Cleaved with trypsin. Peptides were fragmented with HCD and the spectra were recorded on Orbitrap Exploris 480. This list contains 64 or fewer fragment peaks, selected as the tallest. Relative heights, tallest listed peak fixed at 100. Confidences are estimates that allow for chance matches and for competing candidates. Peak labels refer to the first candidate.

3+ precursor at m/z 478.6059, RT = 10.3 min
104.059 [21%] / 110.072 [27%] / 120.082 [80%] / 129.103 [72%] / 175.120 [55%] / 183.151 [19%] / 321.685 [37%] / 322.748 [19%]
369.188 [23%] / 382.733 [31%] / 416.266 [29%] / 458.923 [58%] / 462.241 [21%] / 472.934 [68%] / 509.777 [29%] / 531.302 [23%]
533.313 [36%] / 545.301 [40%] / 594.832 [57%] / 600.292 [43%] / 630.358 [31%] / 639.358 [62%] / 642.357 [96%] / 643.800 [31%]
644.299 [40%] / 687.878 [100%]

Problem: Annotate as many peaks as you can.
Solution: y(1)+ +R at 175.120; y(4)+ +AVA at 416.266; y(5)+ +E at 545.301; y(6)+ +P at 642.357; y(6)++ at 321.685; y(10)++ at 533.313; y(12)++ +PD at 639.358; b(3)+ +RPD at 369.188; b(9)++ at 509.777; b(11)++ +AV at 594.832; b(12)++ +A at 630.358; prec-NH3+++ at 472.934

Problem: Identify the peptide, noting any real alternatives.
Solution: RPDRPAVPEAVAR
Confidence: 99%
Other contenders: none close

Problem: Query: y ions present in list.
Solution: y1, y4, y5, y6, y10 and y12.

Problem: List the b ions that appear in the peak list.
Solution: b3, b9, b11 and b12.